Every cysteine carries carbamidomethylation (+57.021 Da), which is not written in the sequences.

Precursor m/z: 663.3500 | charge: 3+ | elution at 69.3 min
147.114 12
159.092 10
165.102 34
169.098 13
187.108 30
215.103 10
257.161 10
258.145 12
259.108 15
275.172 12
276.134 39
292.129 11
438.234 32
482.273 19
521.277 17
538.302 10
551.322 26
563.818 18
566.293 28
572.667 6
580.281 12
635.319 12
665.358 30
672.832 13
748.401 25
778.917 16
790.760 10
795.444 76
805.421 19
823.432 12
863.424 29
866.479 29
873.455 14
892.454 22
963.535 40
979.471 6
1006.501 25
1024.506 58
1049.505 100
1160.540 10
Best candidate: DVTLHVSASNPAMLLYQK picked at isotope +1
Conf.: 90%
Mods: none | Formula: C88H143N23O27S | Calculated mass: 1986.0244 Da | Share of listed intensity explained: 60% | Organism: Homo sapiens | Observed mass: 1987.028 Da (M+1 peak) | Order taken from the database: D1-V2, T3-H5, S7-A8, S9-N10, M13-L14
Assignments: 147.11 [y1], 275.17 [y2], 438.23 [y3], 551.32 [y4], 795.44 [y6], 866.48 [y7], 963.54 [y8], 482.27 [y8++], 215.10 [b2], 566.29 [b5], 665.36 [b6], 823.43 [b8], 1024.51 [b10], 257.16 [y2-H2O], 258.15 [y2-NH3], 805.42 [b8-H2O], 892.45 [b9-H2O], 1006.50 [b10-H2O], 187.11 [a2], 538.30 [a5], 169.10 [internal-PA], 292.13 [internal-YQ], 521.28 [internal-MLLY]

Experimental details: Material from Homo sapiens was analysed. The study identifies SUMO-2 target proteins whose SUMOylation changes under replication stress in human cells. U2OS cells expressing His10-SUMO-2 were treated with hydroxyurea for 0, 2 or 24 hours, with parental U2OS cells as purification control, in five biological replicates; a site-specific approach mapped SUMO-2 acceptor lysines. Protease: trypsin. Fragmented using HCD.